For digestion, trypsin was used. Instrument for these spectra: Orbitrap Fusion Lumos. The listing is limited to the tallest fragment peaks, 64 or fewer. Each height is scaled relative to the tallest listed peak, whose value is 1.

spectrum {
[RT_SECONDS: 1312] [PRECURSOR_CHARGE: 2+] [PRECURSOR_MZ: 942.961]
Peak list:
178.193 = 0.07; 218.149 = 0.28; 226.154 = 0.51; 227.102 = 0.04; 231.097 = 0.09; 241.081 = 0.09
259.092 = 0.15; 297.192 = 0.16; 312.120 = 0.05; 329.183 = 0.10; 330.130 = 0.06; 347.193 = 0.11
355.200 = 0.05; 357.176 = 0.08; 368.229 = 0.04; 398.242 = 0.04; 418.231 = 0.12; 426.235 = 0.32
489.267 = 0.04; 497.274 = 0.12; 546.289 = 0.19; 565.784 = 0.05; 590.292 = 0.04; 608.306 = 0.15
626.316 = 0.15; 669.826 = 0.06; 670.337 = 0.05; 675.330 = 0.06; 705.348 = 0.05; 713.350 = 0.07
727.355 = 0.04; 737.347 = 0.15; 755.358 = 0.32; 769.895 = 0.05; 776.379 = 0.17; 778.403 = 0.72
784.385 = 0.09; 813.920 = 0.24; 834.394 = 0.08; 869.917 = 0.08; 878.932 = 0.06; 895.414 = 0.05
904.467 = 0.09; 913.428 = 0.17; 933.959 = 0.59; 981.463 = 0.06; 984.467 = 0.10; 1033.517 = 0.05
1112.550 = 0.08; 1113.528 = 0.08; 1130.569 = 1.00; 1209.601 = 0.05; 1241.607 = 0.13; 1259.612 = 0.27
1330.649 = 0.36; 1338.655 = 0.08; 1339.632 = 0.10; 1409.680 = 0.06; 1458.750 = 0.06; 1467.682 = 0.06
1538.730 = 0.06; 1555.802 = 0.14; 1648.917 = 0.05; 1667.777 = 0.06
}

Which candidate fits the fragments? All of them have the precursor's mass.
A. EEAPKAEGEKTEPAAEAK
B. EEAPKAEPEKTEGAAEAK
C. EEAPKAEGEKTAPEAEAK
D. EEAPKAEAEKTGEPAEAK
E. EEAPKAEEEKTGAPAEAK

(B)

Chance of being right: 99%
Ions assigned: 218.149 -> y2 | 226.154 -> int(PK) | 227.102 -> int(EP) | 231.097 -> a2 | 241.081 -> b2-H2O | 259.092 -> b2 | 297.192 -> int(APK) | 312.120 -> b3-H2O | 329.183 -> y3-H2O | 330.130 -> b3 | 347.193 -> y3 | 355.200 -> int(PEK) | 368.229 -> int(APKA) | 418.231 -> y4 | 426.235 -> int(EAPK) | 489.267 -> y5 | 546.289 -> y6 | 565.784 -> y11++ | 608.306 -> b6-H2O | 626.316 -> b6 | 675.330 -> y7 | 737.347 -> b7-H2O | 755.358 -> b7 | 769.895 -> y15-NH3++ | 776.379 -> y8 | 778.403 -> y15++ | 813.920 -> y16++ | 834.394 -> b16++ | 869.917 -> b17++ | 904.467 -> y9 | 933.959 -> prec-H2O++ | 981.463 -> b9 | 1033.517 -> y10 | 1112.550 -> y11-H2O | 1130.569 -> y11 | 1241.607 -> y12-H2O | 1259.612 -> y12 | 1330.649 -> y13 | 1339.632 -> b12 | 1458.750 -> y14 | 1467.682 -> b14 | 1538.730 -> b15 | 1555.802 -> y15 | 1667.777 -> b16